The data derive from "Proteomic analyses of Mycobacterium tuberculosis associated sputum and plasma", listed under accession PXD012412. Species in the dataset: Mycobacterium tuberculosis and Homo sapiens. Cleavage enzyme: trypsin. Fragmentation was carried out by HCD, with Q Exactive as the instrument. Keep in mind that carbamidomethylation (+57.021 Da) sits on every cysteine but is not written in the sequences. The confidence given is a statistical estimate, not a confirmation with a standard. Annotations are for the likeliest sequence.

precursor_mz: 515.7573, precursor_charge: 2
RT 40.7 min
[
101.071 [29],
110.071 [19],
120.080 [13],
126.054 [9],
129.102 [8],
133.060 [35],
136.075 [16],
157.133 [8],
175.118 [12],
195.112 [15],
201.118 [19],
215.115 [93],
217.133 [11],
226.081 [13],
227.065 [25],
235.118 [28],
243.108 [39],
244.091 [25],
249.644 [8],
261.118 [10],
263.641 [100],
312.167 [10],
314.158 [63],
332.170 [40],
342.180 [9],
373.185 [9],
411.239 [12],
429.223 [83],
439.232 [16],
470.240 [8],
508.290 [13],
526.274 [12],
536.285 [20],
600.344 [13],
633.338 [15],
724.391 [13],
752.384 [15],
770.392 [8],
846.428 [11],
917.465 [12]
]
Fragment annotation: 101.07 [imm(Q)] | 110.07 [imm(H)] | 120.08 [imm(F)] | 133.06 [y1] | 195.11 [internal PP] | 215.12 [b4^2+] | 235.12 [b2] | 243.11 [y2-H2O] | 244.09 [y2-NH3] | 261.12 [y2] | 263.64 [b5^2+] | 312.17 [b6^2+] | 314.16 [b3-H2O] | 332.17 [b3] | 342.18 [internal PPF] | 373.19 [internal PFQ] | 429.22 [b4] | 439.23 [internal PPPF] | 470.24 [internal PPFQ] | 526.27 [b5] | 536.29 [internal PPPPF] | 633.34 [internal PPPPPF] | 752.38 [b7-H2O] | 770.39 [b7]
First choice: HPPPPPFQN
P(correct): 99%
PTMs: none
Monoisotopic mass: 1029.5032 Da
Mass error: -3.1 ppm
Explained intensity: 78%
From protein: Proline-rich protein 4 (PRR4, Q16378)
Protein's organism: Homo sapiens
Measured neutral mass: 1029.500 Da
Termini: one end was not made by the enzyme
Stretches of unproven order: H1-P2